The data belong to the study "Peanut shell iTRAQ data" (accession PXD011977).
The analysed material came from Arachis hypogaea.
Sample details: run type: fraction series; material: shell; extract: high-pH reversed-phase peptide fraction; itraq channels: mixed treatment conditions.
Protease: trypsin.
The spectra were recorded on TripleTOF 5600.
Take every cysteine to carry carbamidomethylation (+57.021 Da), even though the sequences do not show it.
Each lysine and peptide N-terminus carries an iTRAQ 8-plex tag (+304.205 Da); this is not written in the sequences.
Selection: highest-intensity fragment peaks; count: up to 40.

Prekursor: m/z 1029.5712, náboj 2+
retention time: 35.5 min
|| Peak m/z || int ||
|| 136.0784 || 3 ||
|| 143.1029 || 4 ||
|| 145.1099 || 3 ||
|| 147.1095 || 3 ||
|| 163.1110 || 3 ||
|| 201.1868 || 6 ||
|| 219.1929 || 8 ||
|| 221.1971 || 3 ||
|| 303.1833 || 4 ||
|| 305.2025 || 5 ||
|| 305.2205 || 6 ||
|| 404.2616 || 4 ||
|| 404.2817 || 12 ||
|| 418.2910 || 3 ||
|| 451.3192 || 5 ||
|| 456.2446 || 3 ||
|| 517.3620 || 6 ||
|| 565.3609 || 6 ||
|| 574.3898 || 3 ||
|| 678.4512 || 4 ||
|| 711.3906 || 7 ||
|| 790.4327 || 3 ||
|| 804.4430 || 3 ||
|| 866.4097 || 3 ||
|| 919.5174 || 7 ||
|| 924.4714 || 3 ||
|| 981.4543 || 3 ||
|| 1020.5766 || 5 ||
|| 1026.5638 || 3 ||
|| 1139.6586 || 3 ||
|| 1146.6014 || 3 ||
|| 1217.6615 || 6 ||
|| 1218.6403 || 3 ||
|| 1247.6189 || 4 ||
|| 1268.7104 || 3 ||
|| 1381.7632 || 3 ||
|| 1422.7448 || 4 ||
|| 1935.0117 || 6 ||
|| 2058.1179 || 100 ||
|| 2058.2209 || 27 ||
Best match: VLGTDELNAYLNK - 0.99
Elemental formula: C78[13C]14H152N22[15N]2O28
Theoretical neutral mass: 2057.1618 Da
Backbone bonds with an ion: 9 of 12
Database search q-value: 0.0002
Measured neutral mass: 2057.128 Da
Order not fixed by the main ion series: T4-D5, L7-A9
Peak assignments: 451.3192 -> y1, 565.3609 -> y2, 678.4512 -> y3, 1139.6586 -> y7, 1268.7104 -> y8, 404.2817 -> b1, 517.3620 -> b2, 574.3898 -> b3, 919.5174 -> b6, 1217.6615 -> b9, 1020.5766 -> precursor-H2O++, 136.0784 -> imm Y